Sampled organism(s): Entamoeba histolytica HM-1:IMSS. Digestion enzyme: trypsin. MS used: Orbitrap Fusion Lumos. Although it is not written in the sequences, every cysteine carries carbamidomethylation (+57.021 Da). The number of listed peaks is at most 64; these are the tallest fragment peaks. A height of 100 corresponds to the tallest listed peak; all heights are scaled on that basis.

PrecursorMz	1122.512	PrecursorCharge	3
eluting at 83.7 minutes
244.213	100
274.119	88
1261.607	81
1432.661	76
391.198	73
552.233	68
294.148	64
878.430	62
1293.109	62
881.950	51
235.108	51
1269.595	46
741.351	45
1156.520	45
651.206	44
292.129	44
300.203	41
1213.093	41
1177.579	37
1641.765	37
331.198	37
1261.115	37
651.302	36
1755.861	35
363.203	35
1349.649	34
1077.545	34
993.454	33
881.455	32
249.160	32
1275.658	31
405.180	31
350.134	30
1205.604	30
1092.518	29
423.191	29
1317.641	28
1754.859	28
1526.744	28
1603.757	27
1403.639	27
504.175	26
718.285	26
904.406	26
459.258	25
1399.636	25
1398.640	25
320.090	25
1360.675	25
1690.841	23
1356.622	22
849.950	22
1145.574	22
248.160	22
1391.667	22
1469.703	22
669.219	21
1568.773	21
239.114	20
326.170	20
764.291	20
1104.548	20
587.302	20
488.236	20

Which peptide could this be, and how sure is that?
SFDNGM[+15.9949]ICASEQAAIIDKEIYDQVVEEM[+15.9949]K
Confidence: 0.99

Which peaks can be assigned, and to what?
| m/z | ion |
|---|---|
| 235.108 | b2 |
| 294.148 | y2 |
| 350.134 | b3 |
| 405.180 | y3-H2O |
| 423.191 | y3 |
| 488.236 | y4-CH4SO |
| 504.175 | b5-NH3 |
| 552.233 | y4 |
| 587.302 | y5-CH4SO |
| 651.206 | b6-NH3 |
| 651.302 | y5 |
| 764.291 | b7-NH3 |
| 878.430 | y7 |
| 993.454 | y8 |
| 1092.518 | y9-CH4SO |
| 1145.574 | y20-CH4SO^2 |
| 1156.520 | y9 |
| 1177.579 | y20^2 |
| 1205.604 | y10-CH4SO |
| 1213.093 | y21^2 |
| 1261.115 | y22-CH4SO^2 |
| 1261.607 | y22-CH4SO^2 13C |
| 1269.595 | y10 |
| 1293.109 | y22^2 |
| 1349.649 | y23^2 |
| 1398.640 | y11 |
| 1399.636 | y11 13C |
| 1526.744 | y12 |
| 1641.765 | y13 |
| 1754.859 | y14 |
| 1755.861 | y14 13C |